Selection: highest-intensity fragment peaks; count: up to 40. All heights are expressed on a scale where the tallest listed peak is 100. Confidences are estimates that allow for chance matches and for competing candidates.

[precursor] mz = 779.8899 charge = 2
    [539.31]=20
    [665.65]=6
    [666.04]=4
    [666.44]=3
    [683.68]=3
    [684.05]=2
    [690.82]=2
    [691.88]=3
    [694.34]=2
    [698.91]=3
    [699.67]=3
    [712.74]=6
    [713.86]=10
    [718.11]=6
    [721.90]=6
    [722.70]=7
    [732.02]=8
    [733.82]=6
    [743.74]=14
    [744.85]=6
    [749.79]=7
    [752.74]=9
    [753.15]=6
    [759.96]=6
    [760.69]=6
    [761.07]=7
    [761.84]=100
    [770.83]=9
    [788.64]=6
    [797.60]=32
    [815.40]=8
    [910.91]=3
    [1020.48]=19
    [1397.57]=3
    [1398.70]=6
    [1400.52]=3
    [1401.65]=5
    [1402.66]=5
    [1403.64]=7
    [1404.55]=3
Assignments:
mz,ion
539.31,y5
694.34,b4
1020.48,b7
770.83,p-H2O(2+)
Potential peptides:
* (+304.21)-GTC(+57.02)ANPDLGHGR	60%
Precursor neutral mass: 1557.765 Da

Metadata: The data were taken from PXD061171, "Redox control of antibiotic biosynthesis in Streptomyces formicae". The sample originates from Streptomyces formicae. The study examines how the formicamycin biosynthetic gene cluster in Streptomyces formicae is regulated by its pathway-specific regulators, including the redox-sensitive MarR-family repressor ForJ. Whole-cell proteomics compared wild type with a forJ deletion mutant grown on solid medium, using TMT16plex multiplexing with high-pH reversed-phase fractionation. Digested with trypsin. MS instrument: Orbitrap Eclipse | fragmentation: CID. Fragments were measured at unit resolution, so match them within 0.5 m/z.